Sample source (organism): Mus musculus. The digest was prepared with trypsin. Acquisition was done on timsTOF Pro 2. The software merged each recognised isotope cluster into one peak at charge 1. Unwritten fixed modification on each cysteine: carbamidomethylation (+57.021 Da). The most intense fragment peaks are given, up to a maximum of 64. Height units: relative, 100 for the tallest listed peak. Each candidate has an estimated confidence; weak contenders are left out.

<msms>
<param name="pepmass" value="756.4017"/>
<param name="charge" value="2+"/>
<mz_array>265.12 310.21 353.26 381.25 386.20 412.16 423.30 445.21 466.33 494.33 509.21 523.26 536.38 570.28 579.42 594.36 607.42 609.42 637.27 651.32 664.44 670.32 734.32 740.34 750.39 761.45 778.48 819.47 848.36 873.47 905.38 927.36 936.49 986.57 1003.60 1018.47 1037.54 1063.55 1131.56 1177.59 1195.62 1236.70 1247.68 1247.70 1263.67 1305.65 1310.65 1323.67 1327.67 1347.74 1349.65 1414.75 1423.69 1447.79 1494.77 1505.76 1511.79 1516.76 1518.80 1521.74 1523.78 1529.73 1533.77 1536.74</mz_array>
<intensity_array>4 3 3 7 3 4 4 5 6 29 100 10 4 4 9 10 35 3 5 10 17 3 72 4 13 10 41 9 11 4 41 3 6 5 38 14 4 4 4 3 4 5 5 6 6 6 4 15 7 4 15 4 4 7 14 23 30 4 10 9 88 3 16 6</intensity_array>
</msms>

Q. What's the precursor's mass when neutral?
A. The expression (m/z − 1.00728) × 2 evaluates to 1510.789 Da.

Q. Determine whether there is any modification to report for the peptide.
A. Yes, modified as follows: oxidation on M12 and oxidation on M14.

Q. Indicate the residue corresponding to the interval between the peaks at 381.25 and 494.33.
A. Delta = 113.08; match: leucine or isoleucine (L/I) (residue mass 113.08).

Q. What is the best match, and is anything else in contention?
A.
#1 LAPVLLGNPQPM(ox)VM(ox) (0.99)

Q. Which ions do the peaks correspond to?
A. 265.12 y(2); 412.16 y(3); 509.21 y(4); 637.27 y(5); 734.32 y(6); 848.36 y(7); 905.38 y(8); 1018.47 y(9); 1131.56 y(10); 1327.67 y(12); 381.25 b(4); 494.33 b(5); 607.42 b(6); 664.44 b(7); 778.48 b(8); 1003.60 b(10); 1247.68 b(12); 445.21 y(4)-64; 670.32 y(6)-64; 1263.67 y(12)-64; 1310.65 y(12)-17; 761.45 b(8)-17; 986.57 b(10)-17; 353.26 a(4); 466.33 a(5); 579.42 a(6); 1511.79 precursor; 310.21 int PVL; 423.30 int PVLL; 594.36 int PVLLGN

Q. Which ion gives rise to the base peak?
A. m/z: 509.21 | Ion: y(4) | Description: the last 4 residues (PMVM), charge 1+

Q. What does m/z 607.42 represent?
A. m/z: 607.42 | Ion: b(6) | Description: the first 6 residues (LAPVLL), charge 1+

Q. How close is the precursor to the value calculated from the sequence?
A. The calculated value is m/z 756.4017, and the resulting error is +0.1 ppm.